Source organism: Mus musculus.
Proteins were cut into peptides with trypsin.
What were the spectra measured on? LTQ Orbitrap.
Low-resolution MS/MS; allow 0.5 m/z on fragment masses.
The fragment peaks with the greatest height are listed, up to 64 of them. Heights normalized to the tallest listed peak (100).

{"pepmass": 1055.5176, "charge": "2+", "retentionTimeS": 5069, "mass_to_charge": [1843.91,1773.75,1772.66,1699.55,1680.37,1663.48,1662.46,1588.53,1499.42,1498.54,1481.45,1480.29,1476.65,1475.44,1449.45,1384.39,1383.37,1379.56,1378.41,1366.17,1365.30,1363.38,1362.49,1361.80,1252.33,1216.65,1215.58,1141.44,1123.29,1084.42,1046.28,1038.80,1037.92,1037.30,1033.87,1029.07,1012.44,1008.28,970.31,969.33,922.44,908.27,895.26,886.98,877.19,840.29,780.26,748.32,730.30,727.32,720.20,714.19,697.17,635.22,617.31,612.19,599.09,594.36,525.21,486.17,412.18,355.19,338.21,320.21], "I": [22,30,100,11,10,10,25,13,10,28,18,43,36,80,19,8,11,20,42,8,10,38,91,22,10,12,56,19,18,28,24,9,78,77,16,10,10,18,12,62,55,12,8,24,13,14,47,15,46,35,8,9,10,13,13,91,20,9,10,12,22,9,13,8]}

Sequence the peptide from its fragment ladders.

Taking the precursor at m/z 1055.5176 with its charge of 2+, we get a neutral mass of 2109.021 Da.

With water plus a proton (19.018) as the starting point, the y ladder from the C-terminus reads:
y ion 355.19: +336.17 = residues not identified by this step
y ion 412.18: +56.99 = G
y ion 525.21: +113.03 = L/I
y ion 612.19: +86.98 = S
y ion 727.32: +115.13 = D
y ion 840.29: +112.97 = L/I
y ion 969.33: +129.04 = E
y ion 1084.42: +115.09 = D
y ion 1215.58: +131.16 = M
y ion 1362.49: +146.91 = F
y ion 1475.44: +112.95 = L/I
y ion 1588.53: +113.09 = L/I
y ion 1772.66: +184.13 = perhaps A + L/I, or P + S (order unknown)
y ion 1843.91: +71.25 = A
Delta mass, final y ion to intact peptide (MH+): 266.12 = perhaps E + H (order unknown)

b series, read from the N-terminus, starting from a proton (1.007):
b ion 338.21: +337.20 = residues not identified by this step
b ion 635.22: +297.01 = perhaps C(+57.02) + H (order unknown)
b ion 748.32: +113.10 = L/I
b ion 895.26: +146.94 = F
b ion 1141.44: +246.18 = perhaps D + M, or F + V, or M(+15.99) + V (order unknown)
b ion 1383.37: +241.93 = perhaps E + L/I, or K/Q + N (order unknown)
b ion 1498.54: +115.17 = D

Partial sequence: (266.12 Da)A(184.13 Da)LLFMDELDSLG(336.17 Da). I and L are not distinguished.

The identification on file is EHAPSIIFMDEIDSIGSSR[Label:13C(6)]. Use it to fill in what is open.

Gap 266.12 -> EH (266.102)
Gap 184.13 -> PS (184.085)
Gap 336.17 -> SSR[Label:13C(6)] (336.185)
The whole peptide comes to 2109.014 Da, against 2109.021 measured.

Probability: 99%
Peaks accounted for: 338.21 = b3 | 355.19 = y3 | 412.18 = y4 | 525.21 = y5 | 612.19 = y6 | 617.31 = b6-H2O | 635.22 = b6 | 720.20 = a7 | 727.32 = y7 | 730.30 = b7-H2O | 748.32 = b7 | 840.29 = y8 | 877.19 = b8-H2O | 886.98 = y16^2 | 895.26 = b8 | 922.44 = y17^2 | 969.33 = y9 | 970.31 = y9+i | 1008.28 = b9-H2O | 1046.28 = p-H2O^2 | 1084.42 = y10 | 1123.29 = b10-H2O | 1141.44 = b10 | 1215.58 = y11 | 1216.65 = y11+i | 1252.33 = b11-H2O | 1362.49 = y12 | 1363.38 = y12+i | 1383.37 = b12 | 1384.39 = b12+i | 1475.44 = y13 | 1498.54 = b13 | 1499.42 = b13+i | 1588.53 = y14 | 1772.66 = y16 | 1773.75 = y16+i | 1843.91 = y17